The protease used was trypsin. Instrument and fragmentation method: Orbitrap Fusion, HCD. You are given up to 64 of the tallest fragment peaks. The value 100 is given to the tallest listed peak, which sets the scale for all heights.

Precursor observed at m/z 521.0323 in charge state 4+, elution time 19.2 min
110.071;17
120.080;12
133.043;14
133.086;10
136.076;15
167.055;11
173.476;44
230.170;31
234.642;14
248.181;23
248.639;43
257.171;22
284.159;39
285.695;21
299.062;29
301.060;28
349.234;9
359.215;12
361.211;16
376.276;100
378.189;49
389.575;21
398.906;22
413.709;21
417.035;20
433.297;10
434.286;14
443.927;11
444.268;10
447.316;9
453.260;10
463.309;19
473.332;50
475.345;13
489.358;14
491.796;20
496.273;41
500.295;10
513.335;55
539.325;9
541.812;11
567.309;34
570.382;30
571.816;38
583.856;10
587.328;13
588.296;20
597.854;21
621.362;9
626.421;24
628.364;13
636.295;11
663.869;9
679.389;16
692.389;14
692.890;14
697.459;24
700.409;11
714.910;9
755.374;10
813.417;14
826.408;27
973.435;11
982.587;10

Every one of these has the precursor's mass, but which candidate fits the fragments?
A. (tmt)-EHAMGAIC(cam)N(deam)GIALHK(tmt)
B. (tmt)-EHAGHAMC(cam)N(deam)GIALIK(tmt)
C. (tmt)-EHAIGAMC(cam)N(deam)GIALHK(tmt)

A - (tmt)-EHAMGAIC(cam)N(deam)GIALHK(tmt). Count the b and y ions that match: 23 for A, 7 for B and 16 for C.

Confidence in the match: 99%
Peak labels:
m/z 376.276: y1 +K(tmt)
m/z 513.335: y2 +H
m/z 257.171: y2²⁺
m/z 626.421: y3 +L
m/z 697.459: y4 +A
m/z 349.234: y4²⁺
m/z 434.286: y6²⁺ +GI
m/z 982.587: y7 +N(deam)
m/z 491.796: y7²⁺
m/z 571.816: y8²⁺ +C(cam)
m/z 628.364: y9²⁺ +I
m/z 663.869: y10²⁺ +A
m/z 692.389: y11²⁺ +G
m/z 359.215: b1 +(tmt)-E
m/z 496.273: b2 +H
m/z 248.639: b2²⁺
m/z 567.309: b3 +A
m/z 284.159: b3²⁺
m/z 755.374: b5 +MG
m/z 378.189: b5²⁺
m/z 826.408: b6 +A
m/z 413.709: b6²⁺
m/z 636.295: b10²⁺
m/z 110.071: Imm-H
m/z 133.043: Imm-C(cam)
m/z 230.170: cleaved tag
m/z 692.890: y11²⁺+i